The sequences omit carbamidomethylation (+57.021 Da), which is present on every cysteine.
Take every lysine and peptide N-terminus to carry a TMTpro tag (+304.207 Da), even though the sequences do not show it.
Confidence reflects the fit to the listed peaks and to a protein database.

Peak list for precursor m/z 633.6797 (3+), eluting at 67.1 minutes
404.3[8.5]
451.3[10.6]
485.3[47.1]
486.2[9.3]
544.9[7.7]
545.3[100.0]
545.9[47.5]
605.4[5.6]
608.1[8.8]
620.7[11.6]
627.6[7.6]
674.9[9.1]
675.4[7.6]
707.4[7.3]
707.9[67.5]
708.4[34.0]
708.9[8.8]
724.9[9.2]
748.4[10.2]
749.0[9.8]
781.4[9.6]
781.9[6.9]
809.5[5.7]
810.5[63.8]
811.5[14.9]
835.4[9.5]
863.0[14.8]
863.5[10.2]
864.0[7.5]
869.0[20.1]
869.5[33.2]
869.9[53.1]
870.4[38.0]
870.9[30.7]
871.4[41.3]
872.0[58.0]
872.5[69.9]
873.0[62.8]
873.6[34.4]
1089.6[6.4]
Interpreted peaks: 485.3: y3+, 1089.6: y6+, 545.3: y6++, 674.9: y9++, 748.4: y10++, 404.3: b1+, 810.5: b5+, 707.9: b8++, 781.4: b9++, 863.0: b10++, 627.6: precursor-H2O+++, 486.2: y3+ iso1, 811.5: b5+ iso1
Possible peptides:
#1 VFSGDGKDFYR | 99%
PTMs: only the fixed ones
Precursor mass error: -0.6 ppm
Matched intensity: 36%
Backbone bonds with an ion: 6 of 10

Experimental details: Source species: Macaca mulatta. Experimental condition: run type: fraction series; material: seminal fluid; mixed conditions: pre-THC, moderate THC, heavy THC and post-discontinuation samples plus pooled reference. Enzyme: trypsin. Acquired on Orbitrap Fusion. Fragment masses are of low resolution, good to about 0.5 m/z.